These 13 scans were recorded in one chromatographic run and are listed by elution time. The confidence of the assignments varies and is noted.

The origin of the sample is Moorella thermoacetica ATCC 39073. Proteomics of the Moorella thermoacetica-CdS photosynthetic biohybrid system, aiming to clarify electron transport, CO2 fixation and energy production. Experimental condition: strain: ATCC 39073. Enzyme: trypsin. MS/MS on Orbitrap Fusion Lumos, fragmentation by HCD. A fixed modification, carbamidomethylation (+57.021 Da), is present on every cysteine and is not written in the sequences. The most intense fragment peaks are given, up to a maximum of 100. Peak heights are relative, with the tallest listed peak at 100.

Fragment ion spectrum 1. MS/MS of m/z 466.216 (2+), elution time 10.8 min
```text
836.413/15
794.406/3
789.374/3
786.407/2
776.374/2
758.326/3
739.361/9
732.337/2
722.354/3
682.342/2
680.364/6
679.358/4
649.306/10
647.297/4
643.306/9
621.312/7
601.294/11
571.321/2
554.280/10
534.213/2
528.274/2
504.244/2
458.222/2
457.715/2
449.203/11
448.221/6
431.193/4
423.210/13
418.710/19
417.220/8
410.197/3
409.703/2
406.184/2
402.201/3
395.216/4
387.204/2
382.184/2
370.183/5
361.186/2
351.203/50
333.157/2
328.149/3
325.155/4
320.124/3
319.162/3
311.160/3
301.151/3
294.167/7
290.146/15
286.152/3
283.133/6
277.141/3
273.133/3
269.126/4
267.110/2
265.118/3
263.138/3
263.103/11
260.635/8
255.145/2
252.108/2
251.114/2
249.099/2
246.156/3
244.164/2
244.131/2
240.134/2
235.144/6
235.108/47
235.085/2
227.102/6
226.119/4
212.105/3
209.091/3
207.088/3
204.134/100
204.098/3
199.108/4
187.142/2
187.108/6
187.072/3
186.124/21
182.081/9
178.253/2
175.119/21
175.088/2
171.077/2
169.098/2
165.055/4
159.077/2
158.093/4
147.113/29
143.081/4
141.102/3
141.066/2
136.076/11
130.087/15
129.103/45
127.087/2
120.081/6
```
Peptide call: RHEPETY (0.75)
Assignments:
  182.08 y1 +Y
  283.13 y2 +T
  294.17 b2 +RH
  423.21 b3 +E
  260.64 b4++ +P
  649.31 b5 +E
  325.16 b5++
  265.12 y2-H2O
  277.14 b2-NH3
  406.18 b3-NH3
  732.34 b6-H2O
  395.22 a3
  621.31 a5
  136.08 imm Y

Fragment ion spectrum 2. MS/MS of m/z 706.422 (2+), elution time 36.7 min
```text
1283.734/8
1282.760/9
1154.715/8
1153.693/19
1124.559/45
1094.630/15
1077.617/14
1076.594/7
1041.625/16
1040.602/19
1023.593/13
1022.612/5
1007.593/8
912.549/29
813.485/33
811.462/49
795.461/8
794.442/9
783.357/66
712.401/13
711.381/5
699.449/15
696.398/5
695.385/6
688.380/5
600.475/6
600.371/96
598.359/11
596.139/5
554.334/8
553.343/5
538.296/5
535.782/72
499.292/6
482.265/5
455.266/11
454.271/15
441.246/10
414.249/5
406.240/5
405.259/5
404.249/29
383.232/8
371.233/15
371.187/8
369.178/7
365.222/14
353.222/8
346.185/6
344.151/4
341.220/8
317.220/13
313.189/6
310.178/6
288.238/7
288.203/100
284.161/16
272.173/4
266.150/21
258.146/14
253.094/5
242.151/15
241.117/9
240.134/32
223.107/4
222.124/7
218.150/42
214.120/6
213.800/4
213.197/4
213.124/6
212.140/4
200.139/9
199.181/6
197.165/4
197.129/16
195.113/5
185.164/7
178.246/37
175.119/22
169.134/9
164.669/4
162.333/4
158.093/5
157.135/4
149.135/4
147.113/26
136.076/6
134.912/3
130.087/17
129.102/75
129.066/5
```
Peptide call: KEIQVNVPVSVAK isolated at M+1 (0.99)
Assignments:
  147.11 y1 +K
  218.15 y2 +A
  317.22 y3 +V
  404.25 y4 +S
  600.37 y6 +PV
  699.45 y7 +V
  813.49 y8 +N
  912.55 y9 +V
  1040.60 y10 +Q
  1153.69 y11 +I
  1282.76 y12 +E
  258.15 b2 +KE
  371.23 b3 +I
  499.29 b4 +Q
  598.36 b5 +V
  712.40 b6 +N
  811.46 b7 +V
  406.24 b7++
  1007.59 b9 +PV
  1094.63 b10 +S
  129.10 y1-H2O
  130.09 y1-NH3
  200.14 y2-H2O
  341.22 y7-H2O++
  795.46 y8-H2O
  1022.61 y10-H2O
  1023.59 y10-NH3
  240.13 b2-H2O
  241.12 b2-NH3
  353.22 b3-H2O
  482.27 b4-NH3
  695.39 b6-NH3
  794.44 b7-NH3
  1076.59 b10-H2O
  169.13 internal VP-CO
  197.13 internal VP
  214.12 internal VN
  242.15 internal IQ
  266.15 internal PVS-H2O
  284.16 internal PVS
  313.19 internal VNV
  383.23 internal VPVS
  441.25 internal QVNV
  454.27 internal PVSVA
  455.27 internal IQVN

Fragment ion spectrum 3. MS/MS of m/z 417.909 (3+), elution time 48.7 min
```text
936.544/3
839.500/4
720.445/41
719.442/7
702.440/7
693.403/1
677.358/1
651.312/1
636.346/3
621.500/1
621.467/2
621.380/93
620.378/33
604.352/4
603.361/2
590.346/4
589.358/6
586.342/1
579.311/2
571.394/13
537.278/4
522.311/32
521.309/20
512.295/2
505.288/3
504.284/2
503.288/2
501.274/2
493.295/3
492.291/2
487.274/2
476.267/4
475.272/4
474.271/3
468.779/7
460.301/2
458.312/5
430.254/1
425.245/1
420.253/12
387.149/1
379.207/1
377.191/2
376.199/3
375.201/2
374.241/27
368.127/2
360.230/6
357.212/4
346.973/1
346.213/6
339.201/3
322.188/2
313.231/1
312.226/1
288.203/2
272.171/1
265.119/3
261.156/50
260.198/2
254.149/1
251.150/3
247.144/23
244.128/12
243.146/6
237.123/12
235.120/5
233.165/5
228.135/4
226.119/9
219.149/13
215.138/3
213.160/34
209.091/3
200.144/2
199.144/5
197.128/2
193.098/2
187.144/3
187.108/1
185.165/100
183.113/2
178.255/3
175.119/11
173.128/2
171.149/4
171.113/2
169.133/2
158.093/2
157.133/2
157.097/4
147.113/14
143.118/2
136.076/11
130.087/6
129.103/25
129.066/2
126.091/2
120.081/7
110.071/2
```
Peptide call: AGVSPHLLESLK isolated at M+1 (0.90)
Assignments:
  147.11 y1 +K
  260.20 y2 +L
  476.27 y4 +ES
  589.36 y5 +L
  702.44 y6 +L
  839.50 y7 +H
  420.25 y7++
  936.54 y8 +P
  468.78 y8++
  512.30 y9++ +S
  590.35 y11++ +GV
  129.07 b2 +AG
  228.14 b3 +V
  129.10 y1-H2O
  130.09 y1-NH3
  503.29 y9-H2O++
  110.07 imm H

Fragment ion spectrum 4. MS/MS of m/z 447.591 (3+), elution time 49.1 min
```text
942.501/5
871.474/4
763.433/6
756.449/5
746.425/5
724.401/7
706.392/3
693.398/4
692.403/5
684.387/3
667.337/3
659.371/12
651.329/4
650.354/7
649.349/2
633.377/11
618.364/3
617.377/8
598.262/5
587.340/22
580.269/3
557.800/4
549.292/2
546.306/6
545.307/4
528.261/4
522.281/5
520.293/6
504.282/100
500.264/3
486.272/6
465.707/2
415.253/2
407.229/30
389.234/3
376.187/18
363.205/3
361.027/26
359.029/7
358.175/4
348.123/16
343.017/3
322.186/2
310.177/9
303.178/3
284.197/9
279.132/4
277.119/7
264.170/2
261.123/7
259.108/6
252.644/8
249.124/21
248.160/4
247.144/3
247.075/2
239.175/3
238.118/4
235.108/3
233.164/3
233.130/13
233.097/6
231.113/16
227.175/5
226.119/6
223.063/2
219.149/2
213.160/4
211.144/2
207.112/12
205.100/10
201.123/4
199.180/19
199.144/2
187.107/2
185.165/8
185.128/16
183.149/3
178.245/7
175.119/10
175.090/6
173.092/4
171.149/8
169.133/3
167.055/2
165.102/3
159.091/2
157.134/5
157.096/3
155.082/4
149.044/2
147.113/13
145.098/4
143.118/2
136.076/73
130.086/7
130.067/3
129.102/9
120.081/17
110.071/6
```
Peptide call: LLATAFHPELTK (0.98)
Assignments:
  147.11 y1 +K
  248.16 y2 +T
  587.34 y5 +PEL
  724.40 y6 +H
  871.47 y7 +F
  942.50 y8 +A
  522.28 y9++ +T
  557.80 y10++ +A
  227.18 b2 +LL
  129.10 y1-H2O
  130.09 y1-NH3
  706.39 y6-H2O
  549.29 y10-NH3++
  199.18 a2
  110.07 imm H
  120.08 imm F

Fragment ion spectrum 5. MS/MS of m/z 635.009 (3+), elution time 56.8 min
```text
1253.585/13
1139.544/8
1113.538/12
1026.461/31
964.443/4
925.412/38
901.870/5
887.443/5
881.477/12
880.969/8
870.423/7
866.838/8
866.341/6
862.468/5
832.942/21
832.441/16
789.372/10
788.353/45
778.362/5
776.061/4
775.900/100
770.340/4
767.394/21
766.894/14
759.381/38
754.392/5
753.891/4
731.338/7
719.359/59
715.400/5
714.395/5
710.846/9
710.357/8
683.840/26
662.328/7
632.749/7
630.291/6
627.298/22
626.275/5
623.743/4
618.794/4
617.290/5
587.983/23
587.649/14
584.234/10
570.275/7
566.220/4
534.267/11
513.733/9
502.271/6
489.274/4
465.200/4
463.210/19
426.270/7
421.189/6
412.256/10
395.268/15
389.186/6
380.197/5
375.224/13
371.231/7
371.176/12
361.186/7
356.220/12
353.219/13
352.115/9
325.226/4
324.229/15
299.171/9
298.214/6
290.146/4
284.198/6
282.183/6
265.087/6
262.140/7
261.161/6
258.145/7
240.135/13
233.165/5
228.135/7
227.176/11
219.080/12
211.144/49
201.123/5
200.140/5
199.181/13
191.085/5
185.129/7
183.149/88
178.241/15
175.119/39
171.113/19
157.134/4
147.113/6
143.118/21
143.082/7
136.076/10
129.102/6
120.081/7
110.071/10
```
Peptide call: AAPIIAINLTHGTGT[-18.0106]EADR (0.45); or AAPIIAINLTHGTGTE[-18.0106]ADR (0.25); or AAPIIAINLTHGT[-18.0106]GTEADR (0.15)
Assignments under the best match:
  175.12 y1 +R
  290.15 y2 +D
  361.19 y3 +A
  630.29 y6 +GT[-18.0106]E
  731.34 y7 +T
  788.35 y8 +G
  925.41 y9 +H
  463.21 y9++
  1026.46 y10 +T
  513.73 y10++
  1139.54 y11 +L
  570.28 y11++
  1253.59 y12 +N
  627.30 y12++
  683.84 y13++ +I
  719.36 y14++ +A
  775.90 y15++ +I
  832.44 y16++ +I
  880.97 y17++ +P
  587.65 y17+++
  143.08 b2 +AA
  240.14 b3 +P
  353.22 b4 +I
  770.34 y8-H2O
  710.36 y14-H2O++
  710.85 y14-NH3++
  766.89 y15-H2O++
  767.39 y15-NH3++
  325.23 a4
  157.13 internal IA-CO
  183.15 internal PI-CO
  185.13 internal IA
  199.18 internal II-CO
  200.14 internal IN-CO
  211.14 internal PI
  227.18 internal II
  228.14 internal IN
  282.18 internal API
  298.21 internal IIA
  299.17 internal AIN
  324.23 internal PII
  395.27 internal APII
  412.26 internal IAIN
  110.07 imm H
  587.98 y17+++ isotope
  832.94 y16++ isotope
  881.48 y17++ isotope

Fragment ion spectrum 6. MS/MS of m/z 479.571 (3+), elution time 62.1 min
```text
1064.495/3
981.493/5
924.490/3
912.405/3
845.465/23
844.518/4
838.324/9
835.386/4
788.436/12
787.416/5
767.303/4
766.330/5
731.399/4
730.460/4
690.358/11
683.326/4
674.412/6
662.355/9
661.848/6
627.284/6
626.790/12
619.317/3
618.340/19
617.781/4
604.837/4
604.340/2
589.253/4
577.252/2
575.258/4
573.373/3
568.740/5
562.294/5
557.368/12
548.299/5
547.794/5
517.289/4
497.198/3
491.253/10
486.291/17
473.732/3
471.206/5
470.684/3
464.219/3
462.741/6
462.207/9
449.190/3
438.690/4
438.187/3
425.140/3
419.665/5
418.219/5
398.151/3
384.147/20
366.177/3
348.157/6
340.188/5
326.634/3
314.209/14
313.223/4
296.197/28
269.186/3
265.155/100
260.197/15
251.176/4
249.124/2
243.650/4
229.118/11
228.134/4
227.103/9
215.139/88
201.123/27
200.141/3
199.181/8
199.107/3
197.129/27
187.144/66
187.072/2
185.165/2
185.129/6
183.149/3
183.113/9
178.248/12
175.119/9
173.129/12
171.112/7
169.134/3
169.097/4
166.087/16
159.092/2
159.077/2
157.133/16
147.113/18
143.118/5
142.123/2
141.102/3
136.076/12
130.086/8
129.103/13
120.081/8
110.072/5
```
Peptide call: ALVQSDDAIPELK with a calcium ion in place of two protons (+37.947 Da) (unlocalised) (0.40)
Assignments:
  147.11 y1 +K
  260.20 y2 +L
  486.29 y4 +PE
  243.65 y4++
  577.25 y10++
  626.79 y11++ +V
  683.33 y12++ +L
  185.13 b2 +AL
  838.32 b8
  129.10 y1-H2O
  130.09 y1-NH3
  568.74 y10-NH3++
  617.78 y11-H2O++
  157.13 a2

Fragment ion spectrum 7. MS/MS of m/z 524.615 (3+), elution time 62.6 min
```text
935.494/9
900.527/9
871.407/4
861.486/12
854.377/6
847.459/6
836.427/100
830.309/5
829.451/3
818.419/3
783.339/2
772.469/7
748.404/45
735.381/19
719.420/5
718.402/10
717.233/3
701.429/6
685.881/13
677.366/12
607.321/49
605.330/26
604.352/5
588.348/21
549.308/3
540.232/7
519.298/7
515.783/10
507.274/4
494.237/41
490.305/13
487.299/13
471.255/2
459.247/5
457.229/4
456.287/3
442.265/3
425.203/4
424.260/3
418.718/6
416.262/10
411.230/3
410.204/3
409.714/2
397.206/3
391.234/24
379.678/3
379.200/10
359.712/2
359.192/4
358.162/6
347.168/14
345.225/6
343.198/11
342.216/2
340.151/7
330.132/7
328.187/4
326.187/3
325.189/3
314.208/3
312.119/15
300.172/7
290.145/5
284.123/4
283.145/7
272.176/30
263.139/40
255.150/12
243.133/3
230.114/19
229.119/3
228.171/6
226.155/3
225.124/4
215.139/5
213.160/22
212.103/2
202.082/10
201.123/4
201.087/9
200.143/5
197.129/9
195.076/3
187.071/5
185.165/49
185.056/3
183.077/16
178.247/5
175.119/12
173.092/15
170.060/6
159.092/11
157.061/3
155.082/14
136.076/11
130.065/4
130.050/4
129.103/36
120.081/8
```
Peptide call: SNYGLHQALTAAGLR (0.90)
Assignments:
  175.12 y1 +R
  345.23 y3 +GL
  416.26 y4 +A
  487.30 y5 +A
  588.35 y6 +T
  701.43 y7 +L
  772.47 y8 +A
  900.53 y9 +Q
  519.30 y10++ +H
  604.35 y12++ +GL
  685.88 y13++ +Y
  202.08 b2 +SN
  871.41 b8
  342.22 y7-H2O++
  677.37 y13-NH3++
  185.06 b2-NH3
  783.34 b7-NH3
  854.38 b8-NH3
  136.08 imm Y

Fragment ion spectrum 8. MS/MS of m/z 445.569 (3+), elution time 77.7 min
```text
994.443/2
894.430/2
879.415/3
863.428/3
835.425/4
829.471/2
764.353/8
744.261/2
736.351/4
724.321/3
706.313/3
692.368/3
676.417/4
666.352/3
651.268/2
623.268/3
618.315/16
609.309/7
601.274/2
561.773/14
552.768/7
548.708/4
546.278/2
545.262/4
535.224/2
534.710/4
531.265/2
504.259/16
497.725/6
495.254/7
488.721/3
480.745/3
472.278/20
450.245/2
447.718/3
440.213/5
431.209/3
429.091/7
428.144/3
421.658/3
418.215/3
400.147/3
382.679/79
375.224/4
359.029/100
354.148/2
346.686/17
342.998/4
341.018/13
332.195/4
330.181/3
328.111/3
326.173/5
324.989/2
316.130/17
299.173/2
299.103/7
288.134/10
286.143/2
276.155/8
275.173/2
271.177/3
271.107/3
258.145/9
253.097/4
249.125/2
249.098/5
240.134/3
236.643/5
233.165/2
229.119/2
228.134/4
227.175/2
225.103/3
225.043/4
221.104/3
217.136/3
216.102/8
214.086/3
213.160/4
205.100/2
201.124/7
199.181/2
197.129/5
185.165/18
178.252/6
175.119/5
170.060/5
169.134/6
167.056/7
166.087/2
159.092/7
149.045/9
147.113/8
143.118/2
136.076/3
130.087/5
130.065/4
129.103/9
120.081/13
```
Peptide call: VIDLGIDVPVEK + a calcium ion in place of two protons (+37.947 Da) (site open) (0.90)
Assignments:
  147.11 y1 +K
  276.16 y2 +E
  375.22 y3 +V
  472.28 y4 +P
  236.64 y4++
  724.32 y6 +D[+37.9469]V
  894.43 y8 +GI
  447.72 y8++
  504.26 y9++ +L
  561.77 y10++ +D
  618.32 y11++ +I
  213.16 b2 +VI
  764.35 b7
  863.43 b8 +V
  129.10 y1-H2O
  130.09 y1-NH3
  258.15 y2-H2O
  706.31 y6-H2O
  354.15 y6-NH3++
  495.25 y9-H2O++
  552.77 y10-H2O++
  609.31 y11-H2O++
  185.17 a2
  835.43 a8
  286.14 internal DLG
  326.17 internal PVE

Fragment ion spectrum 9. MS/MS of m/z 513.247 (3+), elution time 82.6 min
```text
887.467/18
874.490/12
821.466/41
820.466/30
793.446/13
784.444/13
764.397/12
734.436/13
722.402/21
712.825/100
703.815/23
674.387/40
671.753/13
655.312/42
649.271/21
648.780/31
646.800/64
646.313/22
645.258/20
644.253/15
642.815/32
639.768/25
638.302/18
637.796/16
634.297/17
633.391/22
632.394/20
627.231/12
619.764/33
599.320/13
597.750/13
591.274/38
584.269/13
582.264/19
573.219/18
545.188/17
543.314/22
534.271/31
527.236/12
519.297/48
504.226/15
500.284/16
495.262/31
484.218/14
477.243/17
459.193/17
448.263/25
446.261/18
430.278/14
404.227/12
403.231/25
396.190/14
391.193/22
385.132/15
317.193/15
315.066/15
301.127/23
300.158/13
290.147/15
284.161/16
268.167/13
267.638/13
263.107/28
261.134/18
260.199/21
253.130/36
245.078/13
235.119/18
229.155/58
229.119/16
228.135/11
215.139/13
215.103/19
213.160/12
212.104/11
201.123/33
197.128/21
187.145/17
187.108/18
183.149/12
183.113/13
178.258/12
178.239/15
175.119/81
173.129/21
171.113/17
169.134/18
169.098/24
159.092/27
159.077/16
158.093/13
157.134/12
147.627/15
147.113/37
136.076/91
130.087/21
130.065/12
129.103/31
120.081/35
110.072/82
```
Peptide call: IDQGGMELLPGLEK plus a calcium ion in place of two protons (+37.947 Da), site not determined (0.40)
Assignments:
  147.11 y1 +K
  446.26 y4 +GLE
  543.31 y5 +P
  655.31 y12++
  712.83 y13++ +D
  229.12 b2 +ID
  129.10 y1-H2O
  130.09 y1-NH3
  646.80 y12-NH3++
  703.82 y13-H2O++
  396.19 b4-H2O
  201.12 a2
  268.17 internal LPG
  300.16 internal GLE

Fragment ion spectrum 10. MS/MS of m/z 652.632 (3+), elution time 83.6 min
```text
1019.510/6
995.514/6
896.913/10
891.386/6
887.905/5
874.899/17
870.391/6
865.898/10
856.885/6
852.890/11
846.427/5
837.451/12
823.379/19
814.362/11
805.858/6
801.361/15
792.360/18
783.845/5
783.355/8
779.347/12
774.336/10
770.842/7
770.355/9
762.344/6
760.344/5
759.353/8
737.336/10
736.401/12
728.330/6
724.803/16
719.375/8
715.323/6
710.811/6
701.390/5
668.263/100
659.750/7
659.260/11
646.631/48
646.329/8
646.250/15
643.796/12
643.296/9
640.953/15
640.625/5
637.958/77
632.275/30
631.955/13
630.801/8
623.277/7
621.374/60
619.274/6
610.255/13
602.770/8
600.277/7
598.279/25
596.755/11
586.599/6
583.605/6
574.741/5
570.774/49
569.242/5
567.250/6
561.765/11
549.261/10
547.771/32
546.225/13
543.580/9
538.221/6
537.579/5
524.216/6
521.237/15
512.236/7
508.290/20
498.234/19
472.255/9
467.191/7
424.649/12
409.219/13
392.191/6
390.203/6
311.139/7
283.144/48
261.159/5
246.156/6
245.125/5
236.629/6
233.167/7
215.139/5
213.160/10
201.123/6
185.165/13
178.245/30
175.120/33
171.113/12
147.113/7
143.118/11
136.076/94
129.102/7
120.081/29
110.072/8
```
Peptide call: YFQQENLGTTDLVFSR with a calcium ion in place of two protons (+37.947 Da); the site is not settled (0.90)
Assignments:
  175.12 y1 +R
  409.22 y3 +FS
  508.29 y4 +V
  621.37 y5 +L
  736.40 y6 +D
  837.45 y7 +T
  995.51 y9 +GT
  759.35 y13++
  823.38 y14++ +Q
  896.91 y15++ +F
  598.28 y15+++
  311.14 b2 +YF
  567.25 b4 +QQ
  245.13 y2-NH3
  392.19 y3-NH3
  719.38 y6-NH3
  814.36 y14-H2O++
  887.91 y15-H2O++
  283.14 a2
  646.63 precursor-H2O+++
  120.08 imm F
  136.08 imm Y

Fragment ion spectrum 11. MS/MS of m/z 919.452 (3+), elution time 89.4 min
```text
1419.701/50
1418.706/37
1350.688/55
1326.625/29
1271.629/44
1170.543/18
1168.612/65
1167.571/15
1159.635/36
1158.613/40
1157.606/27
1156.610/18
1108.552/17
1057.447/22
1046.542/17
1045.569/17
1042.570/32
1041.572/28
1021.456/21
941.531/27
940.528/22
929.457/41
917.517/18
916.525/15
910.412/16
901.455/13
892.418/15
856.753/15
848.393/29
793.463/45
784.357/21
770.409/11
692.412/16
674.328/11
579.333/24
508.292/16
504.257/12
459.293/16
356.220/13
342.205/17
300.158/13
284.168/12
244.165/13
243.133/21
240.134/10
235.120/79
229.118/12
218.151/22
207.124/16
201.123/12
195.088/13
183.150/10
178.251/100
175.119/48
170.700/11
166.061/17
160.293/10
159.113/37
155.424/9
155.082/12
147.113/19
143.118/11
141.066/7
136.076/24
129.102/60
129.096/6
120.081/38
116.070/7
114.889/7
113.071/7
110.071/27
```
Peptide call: SVPHTQ[+0.9840]DLEAEKFDDTFTLAFVSR isolated at M+2 (0.75); or SVPHTQDLEAEKFDDTFTLAFVSR isolated at M+3 (0.15)
Assignments under the best match:
  175.12 y1 +R
  508.29 y4 +FVS
  579.33 y5 +A
  692.41 y6 +L
  793.46 y7 +T
  940.53 y8 +F
  1041.57 y9 +T
  1156.61 y10 +D
  1271.63 y11 +D
  1418.71 y12 +F
  1167.57 y20++
  856.75 y22+++ +PH
  929.46 y16-H2O++
  504.26 b5-H2O
  848.39 b15-H2O++
  159.11 a2
  110.07 imm H
  120.08 imm F
  941.53 y8 isotope
  1042.57 y9 isotope
  1157.61 y10 isotope
  1158.61 y10 2nd isotope
  1419.70 y12 isotope

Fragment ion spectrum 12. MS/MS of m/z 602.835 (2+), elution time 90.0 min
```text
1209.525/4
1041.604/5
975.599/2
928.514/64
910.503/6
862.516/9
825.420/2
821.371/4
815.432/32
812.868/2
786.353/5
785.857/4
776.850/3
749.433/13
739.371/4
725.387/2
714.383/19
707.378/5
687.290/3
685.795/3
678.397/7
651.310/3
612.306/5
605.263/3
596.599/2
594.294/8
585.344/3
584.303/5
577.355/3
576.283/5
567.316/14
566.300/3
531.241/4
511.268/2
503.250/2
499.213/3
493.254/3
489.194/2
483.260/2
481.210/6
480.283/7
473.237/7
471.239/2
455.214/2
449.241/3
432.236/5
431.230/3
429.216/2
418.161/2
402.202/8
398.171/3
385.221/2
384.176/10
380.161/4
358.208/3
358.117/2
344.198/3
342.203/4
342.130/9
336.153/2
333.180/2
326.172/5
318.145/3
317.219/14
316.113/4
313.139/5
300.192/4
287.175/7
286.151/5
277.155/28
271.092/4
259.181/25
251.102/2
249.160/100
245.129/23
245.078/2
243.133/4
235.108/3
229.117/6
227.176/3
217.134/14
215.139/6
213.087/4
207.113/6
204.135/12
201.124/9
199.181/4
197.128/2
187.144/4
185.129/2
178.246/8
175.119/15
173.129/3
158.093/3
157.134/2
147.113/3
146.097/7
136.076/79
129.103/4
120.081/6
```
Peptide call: YILTFSYLGK (0.99)
Assignments:
  147.11 y1 +K
  204.14 y2 +G
  317.22 y3 +L
  480.28 y4 +Y
  567.32 y5 +S
  714.38 y6 +F
  815.43 y7 +T
  928.51 y8 +L
  1041.60 y9 +I
  277.16 b2 +YI
  725.39 b6
  129.10 y1-H2O
  300.19 y3-NH3
  910.50 y8-H2O
  707.38 b6-H2O
  249.16 a2
  187.14 internal LT-CO
  197.13 internal LT-H2O
  199.18 internal IL-CO
  207.11 internal FS-CO
  215.14 internal LT
  227.18 internal IL
  235.11 internal FS
  251.10 internal SY
  380.16 internal FSY-H2O
  398.17 internal FSY
  449.24 internal LTFS
  120.08 imm F
  136.08 imm Y

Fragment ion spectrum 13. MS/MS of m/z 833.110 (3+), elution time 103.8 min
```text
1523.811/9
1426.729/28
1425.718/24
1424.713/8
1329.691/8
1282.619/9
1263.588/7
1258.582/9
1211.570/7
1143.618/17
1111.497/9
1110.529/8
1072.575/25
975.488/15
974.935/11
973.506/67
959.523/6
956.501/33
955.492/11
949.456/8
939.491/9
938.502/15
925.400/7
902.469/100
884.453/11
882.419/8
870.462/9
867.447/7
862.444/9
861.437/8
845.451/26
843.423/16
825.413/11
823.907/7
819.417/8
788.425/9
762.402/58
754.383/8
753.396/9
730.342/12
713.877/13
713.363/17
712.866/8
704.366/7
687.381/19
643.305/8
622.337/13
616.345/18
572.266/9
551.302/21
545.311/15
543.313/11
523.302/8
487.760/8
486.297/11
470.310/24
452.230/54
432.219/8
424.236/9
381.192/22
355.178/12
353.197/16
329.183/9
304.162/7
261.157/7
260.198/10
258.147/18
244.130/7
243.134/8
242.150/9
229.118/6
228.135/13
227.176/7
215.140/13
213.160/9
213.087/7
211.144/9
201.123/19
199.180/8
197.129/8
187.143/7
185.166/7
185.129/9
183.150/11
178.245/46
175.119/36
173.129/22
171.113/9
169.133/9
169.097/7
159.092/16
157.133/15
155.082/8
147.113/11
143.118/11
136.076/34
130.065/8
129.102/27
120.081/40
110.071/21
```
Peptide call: TAGSTTAASLLPPWAVAGGTAALQER (0.99)
Assignments:
  175.12 y1 +R
  304.16 y2 +E
  432.22 y3 +Q
  545.31 y4 +L
  616.35 y5 +A
  687.38 y6 +A
  788.43 y7 +T
  845.45 y8 +G
  902.47 y9 +G
  973.51 y10 +A
  1072.58 y11 +V
  1143.62 y12 +A
  1329.69 y13 +W
  1426.73 y14 +P
  713.88 y14++
  1523.81 y15 +P
  762.40 y15++
  861.44 b10
  1425.72 b15
  884.45 y9-H2O
  955.49 y10-H2O
  753.40 y15-H2O++
  155.08 b2-H2O
  572.27 b7-H2O
  643.31 b8-H2O
  730.34 b9-H2O
  843.42 b10-H2O
  956.50 b11-H2O
  143.12 internal AV-CO
  157.13 internal AL-CO
  171.11 internal AV
  173.13 internal SL-CO
  183.15 internal LP-CO
  185.13 internal AL
  199.18 internal LL-CO
  201.12 internal SL
  211.14 internal LP
  227.18 internal LL
  228.14 internal VAG
  242.15 internal LQ
  244.13 internal TAA
  355.18 internal PWA
  381.19 internal PPW
  452.23 internal PPWA
  551.30 internal PPWAV
  622.34 internal PPWAVA
  159.09 imm W